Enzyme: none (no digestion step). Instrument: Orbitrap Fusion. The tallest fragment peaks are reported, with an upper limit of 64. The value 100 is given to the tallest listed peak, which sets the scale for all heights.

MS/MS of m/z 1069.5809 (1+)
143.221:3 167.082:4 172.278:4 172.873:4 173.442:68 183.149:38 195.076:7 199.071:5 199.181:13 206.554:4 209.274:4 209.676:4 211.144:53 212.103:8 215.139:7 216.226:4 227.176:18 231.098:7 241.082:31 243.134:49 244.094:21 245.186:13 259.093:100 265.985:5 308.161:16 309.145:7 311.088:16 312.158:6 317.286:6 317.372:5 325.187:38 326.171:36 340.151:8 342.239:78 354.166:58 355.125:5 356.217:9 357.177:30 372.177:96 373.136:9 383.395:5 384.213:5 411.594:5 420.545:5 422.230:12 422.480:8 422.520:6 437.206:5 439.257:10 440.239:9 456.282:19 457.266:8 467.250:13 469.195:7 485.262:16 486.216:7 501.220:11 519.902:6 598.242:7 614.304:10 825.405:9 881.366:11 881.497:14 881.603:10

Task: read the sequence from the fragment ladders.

The neutral mass calculated from the precursor m/z 1069.5809 and charge 1+ is 1068.574 Da.

Start at 19.018 (water plus a proton) and follow the y series from the C-terminus:
y2 245.186: +226.168 = tentatively L/I + L/I
y3 342.239: +97.053 = P
y4 456.282: +114.043 = N
Gap from the last y ion to MH+: 613.30 = a gap of unknown composition

Here is the b series, read from the N-terminus and starting from a proton (1.007):
b2 259.093: +258.086 = tentatively E + E
b3 372.177: +113.084 = L/I
b4 485.262: +113.085 = L/I
b5 614.304: +129.042 = E
b7 825.405: +211.101 = tentatively N + P, order unknown
Difference between MH+ less water and the last b ion: 226.17 = tentatively L/I + L/I

So far the sequence reads [258.086]LLENP[226.168], with masses in place of the unread parts. Any L could be I.

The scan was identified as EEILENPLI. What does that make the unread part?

258.086 = EE (calculated 258.085)
226.168 = LI (calculated 226.168)
The peptide's calculated mass is 1068.570 Da.

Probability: 99%
Fragment assignments: [(227.176, "y2-H2O"), (231.098, "a2"), (245.186, "y2"), (259.093, "b2"), (325.187, "NPL internal"), (342.239, "y3"), (356.217, "EIL internal"), (357.177, "LEN internal"), (372.177, "b3"), (439.257, "y4-NH3"), (456.282, "y4"), (457.266, "a4"), (467.250, "b4-H2O"), (485.262, "b4"), (614.304, "b5"), (825.405, "b7")]